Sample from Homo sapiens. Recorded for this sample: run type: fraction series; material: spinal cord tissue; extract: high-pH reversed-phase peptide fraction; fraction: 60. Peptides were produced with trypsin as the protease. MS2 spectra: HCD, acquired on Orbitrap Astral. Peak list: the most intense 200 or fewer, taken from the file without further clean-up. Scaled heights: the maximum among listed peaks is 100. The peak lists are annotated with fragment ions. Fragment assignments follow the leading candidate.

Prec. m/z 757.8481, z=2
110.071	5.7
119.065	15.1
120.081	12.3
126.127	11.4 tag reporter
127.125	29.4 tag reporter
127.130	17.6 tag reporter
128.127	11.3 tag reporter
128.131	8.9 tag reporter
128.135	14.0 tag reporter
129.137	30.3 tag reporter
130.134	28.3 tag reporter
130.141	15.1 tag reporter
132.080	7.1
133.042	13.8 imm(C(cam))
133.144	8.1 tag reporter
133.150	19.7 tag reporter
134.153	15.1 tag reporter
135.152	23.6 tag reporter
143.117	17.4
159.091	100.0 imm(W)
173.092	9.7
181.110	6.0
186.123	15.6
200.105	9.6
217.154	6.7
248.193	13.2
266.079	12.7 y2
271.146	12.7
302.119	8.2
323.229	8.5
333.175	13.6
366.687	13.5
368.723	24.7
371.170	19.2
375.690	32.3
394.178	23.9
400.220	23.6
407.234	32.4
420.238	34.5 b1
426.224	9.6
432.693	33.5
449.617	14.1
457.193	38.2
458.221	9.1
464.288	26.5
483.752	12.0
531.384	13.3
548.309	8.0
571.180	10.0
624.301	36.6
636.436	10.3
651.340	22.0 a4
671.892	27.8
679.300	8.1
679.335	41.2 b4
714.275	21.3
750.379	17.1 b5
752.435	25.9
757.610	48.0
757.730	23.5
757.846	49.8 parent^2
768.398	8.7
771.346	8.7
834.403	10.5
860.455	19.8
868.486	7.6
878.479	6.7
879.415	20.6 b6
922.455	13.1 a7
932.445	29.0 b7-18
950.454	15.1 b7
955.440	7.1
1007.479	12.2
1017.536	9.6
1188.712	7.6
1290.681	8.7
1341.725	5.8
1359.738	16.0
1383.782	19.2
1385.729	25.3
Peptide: [+304.2071]-DAGMAEAWLC[+57.0215]S (very high, 99%)
Error: -3.3 ppm
Intensity explained: 41%
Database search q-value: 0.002
Protein: Spectrin beta chain, non-erythrocytic 2 (SPTBN2, O15020)
Protein positions: 2021-2031
Measured neutral mass: 1513.682 Da